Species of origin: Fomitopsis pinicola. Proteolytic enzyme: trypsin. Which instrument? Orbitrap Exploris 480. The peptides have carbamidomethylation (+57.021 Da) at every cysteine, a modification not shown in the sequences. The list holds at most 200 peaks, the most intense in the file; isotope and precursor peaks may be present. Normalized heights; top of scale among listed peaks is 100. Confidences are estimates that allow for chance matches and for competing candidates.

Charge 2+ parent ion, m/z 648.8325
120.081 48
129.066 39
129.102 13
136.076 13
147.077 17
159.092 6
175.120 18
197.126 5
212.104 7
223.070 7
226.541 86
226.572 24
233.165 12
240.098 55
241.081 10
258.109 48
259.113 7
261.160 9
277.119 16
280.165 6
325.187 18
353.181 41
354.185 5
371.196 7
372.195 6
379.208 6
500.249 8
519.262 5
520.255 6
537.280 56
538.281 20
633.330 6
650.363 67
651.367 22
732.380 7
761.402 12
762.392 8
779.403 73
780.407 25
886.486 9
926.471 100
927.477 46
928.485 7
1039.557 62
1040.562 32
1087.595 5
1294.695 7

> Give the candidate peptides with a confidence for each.
EQLFELGTGFR
Reliability: 99%

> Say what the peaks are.
175.120	y1 +R
379.208	y3 +GF
537.280	y5 +GT
779.403	y7 +EL
926.471	y8 +F
1039.557	y9 +L
258.109	b2 +EQ
371.196	b3 +L
519.262	y5-H2O
520.255	y5-NH3
633.330	y6-NH3
761.402	y7-H2O
762.392	y7-NH3
240.098	b2-H2O
241.081	b2-NH3
353.181	b3-H2O
500.249	b4-H2O
233.165	internal LF-CO
261.160	internal LF
277.119	internal FE
120.081	immonium F
259.113	b2 isotope
354.185	b3-H2O isotope
538.281	y5 isotope
780.407	y7 isotope
927.477	y8 isotope
928.485	y8 2nd isotope
1040.562	y9 isotope

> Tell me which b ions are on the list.
b2 and b3.